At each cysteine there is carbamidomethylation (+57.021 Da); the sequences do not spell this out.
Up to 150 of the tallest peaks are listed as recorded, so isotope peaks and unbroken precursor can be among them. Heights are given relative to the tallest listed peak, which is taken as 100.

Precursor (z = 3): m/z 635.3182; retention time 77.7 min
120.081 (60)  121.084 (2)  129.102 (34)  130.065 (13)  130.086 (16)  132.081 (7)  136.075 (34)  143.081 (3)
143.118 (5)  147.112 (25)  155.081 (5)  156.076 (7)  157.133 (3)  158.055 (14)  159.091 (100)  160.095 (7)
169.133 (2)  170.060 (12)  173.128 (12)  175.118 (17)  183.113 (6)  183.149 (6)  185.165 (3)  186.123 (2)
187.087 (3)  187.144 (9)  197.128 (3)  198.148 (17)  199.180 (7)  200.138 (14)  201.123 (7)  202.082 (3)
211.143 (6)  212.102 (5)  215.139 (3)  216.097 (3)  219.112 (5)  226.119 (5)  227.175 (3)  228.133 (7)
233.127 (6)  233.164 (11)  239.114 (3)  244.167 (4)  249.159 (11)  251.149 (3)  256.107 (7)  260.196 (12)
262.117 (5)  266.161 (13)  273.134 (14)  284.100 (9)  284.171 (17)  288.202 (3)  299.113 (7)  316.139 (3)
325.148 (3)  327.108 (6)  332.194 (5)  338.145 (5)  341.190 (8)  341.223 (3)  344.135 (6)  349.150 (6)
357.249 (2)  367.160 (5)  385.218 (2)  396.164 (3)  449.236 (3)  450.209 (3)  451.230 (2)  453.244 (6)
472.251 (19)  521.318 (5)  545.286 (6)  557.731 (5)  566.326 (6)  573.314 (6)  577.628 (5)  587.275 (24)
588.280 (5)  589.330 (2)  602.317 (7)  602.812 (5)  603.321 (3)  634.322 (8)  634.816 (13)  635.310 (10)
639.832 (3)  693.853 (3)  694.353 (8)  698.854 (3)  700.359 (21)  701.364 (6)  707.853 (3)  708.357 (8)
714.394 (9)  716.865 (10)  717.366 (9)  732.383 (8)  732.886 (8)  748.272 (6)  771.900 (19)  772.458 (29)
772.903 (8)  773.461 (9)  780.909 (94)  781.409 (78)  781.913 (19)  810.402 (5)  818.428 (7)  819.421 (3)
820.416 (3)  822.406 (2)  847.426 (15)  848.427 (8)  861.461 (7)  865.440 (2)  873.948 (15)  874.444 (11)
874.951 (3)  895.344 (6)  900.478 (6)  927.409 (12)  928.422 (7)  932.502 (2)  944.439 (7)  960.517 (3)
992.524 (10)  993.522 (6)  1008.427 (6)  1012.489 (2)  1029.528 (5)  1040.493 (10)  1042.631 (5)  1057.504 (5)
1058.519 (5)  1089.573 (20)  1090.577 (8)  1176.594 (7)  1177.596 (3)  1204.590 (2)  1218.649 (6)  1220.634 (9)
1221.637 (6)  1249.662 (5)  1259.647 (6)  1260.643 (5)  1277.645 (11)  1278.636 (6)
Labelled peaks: 147.112 = y1 +K | 284.171 = y2 +H | 385.218 = y3 +T | 472.251 = y4 +S | 587.275 = y5 +D | 700.359 = y6 +L | 847.426 = y7 +F | 960.517 = y8 +L | 1220.634 = y10 +PY | 732.383 = y12^2 +SR | 780.909 = y13^2 +P | 873.948 = y14^2 +W | 158.055 = b1 +(carb)-N | 344.135 = b2 +W | 944.439 = b7 | 1057.504 = b8 +L | 1204.590 = b9 +F | 129.102 = y1-H2O | 130.086 = y1-NH3 | 266.161 = y2-H2O | 771.900 = y13-H2O^2 | 865.440 = y14-NH3^2 | 327.108 = b2-NH3 | 927.409 = b7-NH3 | 1040.493 = b8-NH3 | 707.853 = b11-H2O^2 | 316.139 = a2 | 1029.528 = a8 | 1176.594 = a9 | 239.114 = internal TH | 341.190 = internal PSR | 714.394 = internal PSRPYL | 120.081 = imm. F | 136.075 = imm. Y | 159.091 = imm. W | 121.084 = imm. F isotope | 160.095 = imm. W isotope | 588.280 = y5 isotope | 701.364 = y6 isotope | 732.886 = y12^2 isotope | 781.409 = y13^2 isotope | 781.913 = y13^2 2nd isotope | 848.427 = y7 isotope | 874.444 = y14^2 isotope | 874.951 = y14^2 2nd isotope | 1177.596 = a9 isotope | 1221.637 = y10 isotope
Matches: {"(carb)-NWPSRPYLFLDSTHK": "99%"}
Mods: carbamylation on the N-terminus
Molecular formula: C88H126N24O24
Calculated mass: 1902.9377 Da
Bond coverage: 12 of 14
Observed mass: 1902.933 Da
Order not shown by the fragments: S4-R5, P6-Y7

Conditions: Species: Homo sapiens. The sample: run type: fraction series; strain: HEK293; material: cells; dose: 1 mg peptide; fraction: 06. Proteolysis was carried out with trypsin. How were the ions fragmented? By HCD.